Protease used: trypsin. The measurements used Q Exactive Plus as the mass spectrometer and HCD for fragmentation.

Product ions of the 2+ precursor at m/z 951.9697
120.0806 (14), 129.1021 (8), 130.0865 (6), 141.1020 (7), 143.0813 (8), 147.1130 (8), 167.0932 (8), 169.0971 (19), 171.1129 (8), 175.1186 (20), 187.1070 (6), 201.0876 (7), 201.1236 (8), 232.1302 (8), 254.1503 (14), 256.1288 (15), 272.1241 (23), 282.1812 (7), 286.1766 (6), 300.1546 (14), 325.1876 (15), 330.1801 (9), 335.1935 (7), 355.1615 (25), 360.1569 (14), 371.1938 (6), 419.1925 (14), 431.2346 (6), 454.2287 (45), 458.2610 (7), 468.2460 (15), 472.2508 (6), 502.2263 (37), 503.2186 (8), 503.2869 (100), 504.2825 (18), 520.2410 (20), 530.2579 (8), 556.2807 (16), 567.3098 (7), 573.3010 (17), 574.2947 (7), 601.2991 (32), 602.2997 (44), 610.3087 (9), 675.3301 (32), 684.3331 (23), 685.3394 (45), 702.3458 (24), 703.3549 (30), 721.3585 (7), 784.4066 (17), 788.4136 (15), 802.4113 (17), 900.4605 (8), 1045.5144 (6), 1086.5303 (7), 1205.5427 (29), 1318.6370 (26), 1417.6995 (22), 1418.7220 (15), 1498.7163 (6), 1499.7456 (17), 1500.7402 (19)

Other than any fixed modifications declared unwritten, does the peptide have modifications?
Modified: yes (carbamidomethylation on C8).

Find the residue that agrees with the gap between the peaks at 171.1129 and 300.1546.
The two peaks differ by 129.0417; this matches glutamate (E), residue mass 129.0426.

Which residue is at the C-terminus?
Residue: lysine (K).

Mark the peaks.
{"147.1130": "y1 +K", "335.1935": "y3 +TS", "503.2869": "y5 +PA", "675.3301": "y7 +GD", "788.4136": "y8 +I", "1045.5144": "y10 +EQ", "1205.5427": "y11 +C[Carbamidomethyl]", "1318.6370": "y12 +I", "1417.6995": "y13 +V", "802.4113": "y15^2 +SV", "171.1129": "b2 +LG", "300.1546": "b3 +E", "129.1021": "y1-18", "130.0865": "y1-17", "1499.7456": "y14-17", "468.2460": "b5-18", "567.3098": "b6-18", "286.1766": "internal-SVV", "371.1938": "internal-EQI", "1500.7402": "y14-17+i"}

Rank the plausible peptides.
LGESVVIC[Carbamidomethyl]EQIGDPATSK
Estimated probability: 90%

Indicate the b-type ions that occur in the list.
b2 and b3.

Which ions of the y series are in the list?
y1, y3, y5, y7, y8, y10, y11, y12, y13 and y15.